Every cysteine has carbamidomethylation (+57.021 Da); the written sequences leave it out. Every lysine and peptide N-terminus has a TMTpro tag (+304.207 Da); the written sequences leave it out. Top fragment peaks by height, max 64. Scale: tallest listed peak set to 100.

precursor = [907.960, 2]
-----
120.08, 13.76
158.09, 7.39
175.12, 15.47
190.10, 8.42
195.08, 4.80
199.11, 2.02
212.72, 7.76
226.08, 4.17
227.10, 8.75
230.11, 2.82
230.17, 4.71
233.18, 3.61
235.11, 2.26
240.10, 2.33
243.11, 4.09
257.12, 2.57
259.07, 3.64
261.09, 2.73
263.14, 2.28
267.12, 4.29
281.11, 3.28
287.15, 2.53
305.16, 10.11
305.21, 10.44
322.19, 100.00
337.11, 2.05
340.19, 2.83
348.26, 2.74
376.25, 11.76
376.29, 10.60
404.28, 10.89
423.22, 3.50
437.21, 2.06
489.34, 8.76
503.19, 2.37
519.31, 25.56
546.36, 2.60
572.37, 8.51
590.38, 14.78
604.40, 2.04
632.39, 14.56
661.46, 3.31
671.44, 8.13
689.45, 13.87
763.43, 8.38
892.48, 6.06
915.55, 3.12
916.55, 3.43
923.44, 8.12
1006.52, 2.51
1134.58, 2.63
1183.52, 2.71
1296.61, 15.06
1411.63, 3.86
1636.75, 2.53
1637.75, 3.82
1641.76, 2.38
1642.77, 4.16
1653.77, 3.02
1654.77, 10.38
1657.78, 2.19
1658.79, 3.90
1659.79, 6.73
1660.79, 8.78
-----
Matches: {"VDIMENQIMDFR": 0.99}
Modified residues: only the fixed ones | Calculated monoisotopic mass: 1813.9027 Da | Intensity explained: 58% | Bond coverage: 10 of 11 | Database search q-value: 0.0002 | Precursor neutral mass: 1813.905 Da
Assignments: Imm-F at 120.08, y(1)-NH3 at 158.09, y(1) at 175.12, internal NQ at 243.11, internal ME at 261.09, y(2)-NH3 at 305.16, intact tag at 305.21, y(2) at 322.19, a(1) at 376.29, b(1) at 404.28, y(3) at 437.21, internal MENQ at 503.19, b(2) at 519.31, a(3) at 604.40, b(3) at 632.39, b(4) at 763.43, b(5) at 892.48, y(7) at 923.44, b(6) at 1006.52, b(7) at 1134.58, y(9) at 1183.52, y(10) at 1296.61, y(11) at 1411.63

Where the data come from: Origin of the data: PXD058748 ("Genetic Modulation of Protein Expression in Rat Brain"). Derived from Rattus norvegicus. The sample: material: whole brain. Proteins were subjected to digestion with trypsin. MS/MS on Orbitrap Fusion, fragmentation by HCD.